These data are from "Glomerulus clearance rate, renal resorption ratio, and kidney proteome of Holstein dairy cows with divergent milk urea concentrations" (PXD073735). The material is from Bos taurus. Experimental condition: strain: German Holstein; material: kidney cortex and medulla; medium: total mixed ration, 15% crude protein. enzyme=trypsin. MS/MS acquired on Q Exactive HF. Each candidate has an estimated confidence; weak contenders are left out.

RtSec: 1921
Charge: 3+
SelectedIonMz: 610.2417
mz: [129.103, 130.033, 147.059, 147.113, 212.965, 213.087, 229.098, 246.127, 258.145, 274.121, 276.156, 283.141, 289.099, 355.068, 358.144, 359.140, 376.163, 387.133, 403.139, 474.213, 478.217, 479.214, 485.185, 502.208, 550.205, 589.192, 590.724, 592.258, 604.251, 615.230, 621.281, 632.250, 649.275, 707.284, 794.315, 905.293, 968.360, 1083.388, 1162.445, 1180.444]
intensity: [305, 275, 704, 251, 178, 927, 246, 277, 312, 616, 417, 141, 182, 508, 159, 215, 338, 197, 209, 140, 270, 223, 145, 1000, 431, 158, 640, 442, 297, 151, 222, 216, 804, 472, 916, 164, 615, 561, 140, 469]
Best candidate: VC[Propionamide]NNFPDC[Propionamide]SDNSDEK
Confidence: very strong, 99%
Other candidates: none
PTMs: propionamide on C2 and propionamide on C8 | Precursor error: -0.4 ppm | Intensity explained: 77% | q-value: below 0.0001 | Protein: Low-density lipoprotein receptor-related protein 2 (LRP2, F1N6H1) | Residues: 3089-3103 | Protein's organism: Bos taurus | Neutral mass: 1827.703 Da | Order not fixed by the main ion series: V1-C2, S12-D13
Assigned peaks:
* 147.113 = y1
* 276.156 = y2
* 478.217 = y4
* 592.258 = y5
* 707.284 = y6
* 794.315 = y7
* 968.360 = y8
* 1083.388 = y9
* 1180.444 = y10
* 590.724 = y10^2+
* 274.121 = b2
* 502.208 = b4
* 649.275 = b5
* 129.103 = y1-H2O
* 258.145 = y2-H2O
* 485.185 = b4-NH3
* 632.250 = b5-NH3
* 246.127 = a2
* 474.213 = a4
* 621.281 = a5
* 213.087 = int PD
* 289.099 = int C[Propionamide]N
* 376.163 = int NNF
* 387.133 = int PDC[Propionamide]
* 403.139 = int C[Propionamide]NN
* 550.205 = int C[Propionamide]NNF
* 589.192 = int PDC[Propionamide]SD